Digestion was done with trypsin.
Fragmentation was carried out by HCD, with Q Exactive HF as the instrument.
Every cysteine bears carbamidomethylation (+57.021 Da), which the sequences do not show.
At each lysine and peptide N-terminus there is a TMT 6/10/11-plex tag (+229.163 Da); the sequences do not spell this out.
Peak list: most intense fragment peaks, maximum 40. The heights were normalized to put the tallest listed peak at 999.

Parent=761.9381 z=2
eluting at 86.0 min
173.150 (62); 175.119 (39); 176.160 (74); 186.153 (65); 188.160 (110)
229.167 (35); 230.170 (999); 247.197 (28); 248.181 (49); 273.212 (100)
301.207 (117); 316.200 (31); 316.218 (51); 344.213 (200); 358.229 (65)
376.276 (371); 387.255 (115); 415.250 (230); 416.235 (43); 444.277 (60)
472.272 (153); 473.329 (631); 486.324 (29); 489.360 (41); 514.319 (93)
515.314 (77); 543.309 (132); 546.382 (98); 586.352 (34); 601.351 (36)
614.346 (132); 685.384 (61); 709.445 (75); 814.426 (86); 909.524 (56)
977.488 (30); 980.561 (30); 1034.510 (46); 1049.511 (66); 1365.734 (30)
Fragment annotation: 230.170 tag ion, 273.212 a1, 301.207 b1, 358.229 b2, 376.276 y1, 444.277 a3, 472.272 b3, 489.360 y2, 515.314 a4, 543.309 b4, 546.382 y3, 586.352 a5, 614.346 b5, 685.384 b6, 709.445 y4, 814.426 b7, 909.524 y6, 977.488 b8, 980.561 y7, 1034.510 b9
Hits:
1) AGNAAAEYGLK 0.99
Calculated mass: 1521.8557 Da
Precursor mass error: +3.9 ppm
Share of listed intensity explained: 58%
Bond coverage: 10 of 10
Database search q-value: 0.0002